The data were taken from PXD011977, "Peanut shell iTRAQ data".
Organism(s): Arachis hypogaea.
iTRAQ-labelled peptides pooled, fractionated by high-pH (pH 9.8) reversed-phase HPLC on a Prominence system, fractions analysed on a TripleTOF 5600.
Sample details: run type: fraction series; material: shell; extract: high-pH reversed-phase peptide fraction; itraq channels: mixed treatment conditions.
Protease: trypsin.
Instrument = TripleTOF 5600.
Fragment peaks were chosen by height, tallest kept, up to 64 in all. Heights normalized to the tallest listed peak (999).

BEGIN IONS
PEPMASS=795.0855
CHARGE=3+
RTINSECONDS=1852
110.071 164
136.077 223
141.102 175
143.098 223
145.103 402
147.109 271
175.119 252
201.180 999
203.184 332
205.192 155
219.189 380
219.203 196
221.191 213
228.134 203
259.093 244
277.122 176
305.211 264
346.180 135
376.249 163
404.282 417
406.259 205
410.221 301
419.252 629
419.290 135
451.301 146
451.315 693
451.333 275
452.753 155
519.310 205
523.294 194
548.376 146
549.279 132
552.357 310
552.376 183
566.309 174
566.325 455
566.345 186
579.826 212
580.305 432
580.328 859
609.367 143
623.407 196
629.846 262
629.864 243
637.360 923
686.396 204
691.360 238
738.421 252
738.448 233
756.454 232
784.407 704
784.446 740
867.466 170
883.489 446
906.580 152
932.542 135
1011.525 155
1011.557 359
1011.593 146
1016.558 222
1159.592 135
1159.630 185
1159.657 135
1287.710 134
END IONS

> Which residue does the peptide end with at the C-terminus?
Lysine [K].

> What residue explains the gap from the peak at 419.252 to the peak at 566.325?
The residue matching the gap of 147.073 is phenylalanine (F), residue mass 147.068.

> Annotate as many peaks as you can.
{"y1 +K[iTRAQ8plex]": 451.32, "y2 +T": 552.36, "y3 +A": 623.41, "y4 +D": 738.42, "y5 +E": 867.47, "b1 +[iTRAQ8plex]-N": 419.25, "b2 +F": 566.33, "b3 +A": 637.36, "b5 +FV": 883.49, "b6 +Q": 1011.56, "a3": 609.37, "cleaved tag": 305.21}

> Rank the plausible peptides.
[iTRAQ8plex]-NFAFVQFETQEDATK[iTRAQ8plex] 0.99

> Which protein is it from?
RRM domain-containing protein (Ahy_A06g027706, A0A445CPJ0), residues 136 to 150 (not unique: other genes encoding it, 3).

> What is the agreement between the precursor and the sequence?
Calculation gives m/z 795.0845, hence an error of +1.2 ppm.

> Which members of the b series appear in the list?
b1, b2, b3, b5 and b6.